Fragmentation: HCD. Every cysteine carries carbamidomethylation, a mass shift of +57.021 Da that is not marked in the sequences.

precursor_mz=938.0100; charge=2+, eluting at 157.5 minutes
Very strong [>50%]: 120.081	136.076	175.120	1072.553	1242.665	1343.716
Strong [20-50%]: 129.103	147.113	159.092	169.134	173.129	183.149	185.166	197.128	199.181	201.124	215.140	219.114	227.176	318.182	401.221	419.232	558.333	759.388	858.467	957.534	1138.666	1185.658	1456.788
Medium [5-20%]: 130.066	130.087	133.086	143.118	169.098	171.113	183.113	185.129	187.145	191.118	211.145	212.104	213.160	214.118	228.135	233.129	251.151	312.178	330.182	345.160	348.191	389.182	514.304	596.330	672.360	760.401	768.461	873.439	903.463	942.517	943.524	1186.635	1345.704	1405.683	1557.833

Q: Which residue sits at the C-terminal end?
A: Arginine, i.e. R.

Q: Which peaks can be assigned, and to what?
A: [(175.120, "y1 +R"), (312.178, "y2 +H"), (596.330, "y5 +NAV"), (759.388, "y6 +Y"), (858.467, "y7 +V"), (957.534, "y8 +V"), (1072.553, "y9 +D"), (1185.658, "y10 +L"), (1242.665, "y11 +G"), (1343.716, "y12 +T"), (672.360, "y12++"), (1456.788, "y13 +L"), (1557.833, "y14 +T"), (219.114, "b2 +AF"), (318.182, "b3 +V"), (419.232, "b4 +T"), (401.221, "b4-H2O"), (514.304, "b5-H2O"), (191.118, "a2"), (143.118, "GL-CO internal"), (171.113, "GL internal"), (173.129, "VT-CO internal"), (183.113, "VT-H2O internal"), (187.145, "TL-CO internal"), (197.128, "TL-H2O internal"), (201.124, "VT internal"), (215.140, "TL internal"), (330.182, "FVT-H2O internal"), (348.191, "FVT internal"), (120.081, "F immonium"), (136.076, "Y immonium")]

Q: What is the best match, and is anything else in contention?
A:
  AFVTLTGLDVVYNAVHR (confidence 99%)

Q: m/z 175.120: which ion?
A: The peak at m/z 175.120 is the ion y1, which here means the last residue (R), charge 1+.

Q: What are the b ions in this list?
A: b2, b3 and b4.

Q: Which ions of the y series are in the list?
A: y1, y2, y5, y6, y7, y8, y9, y10, y11, y12, y13 and y14.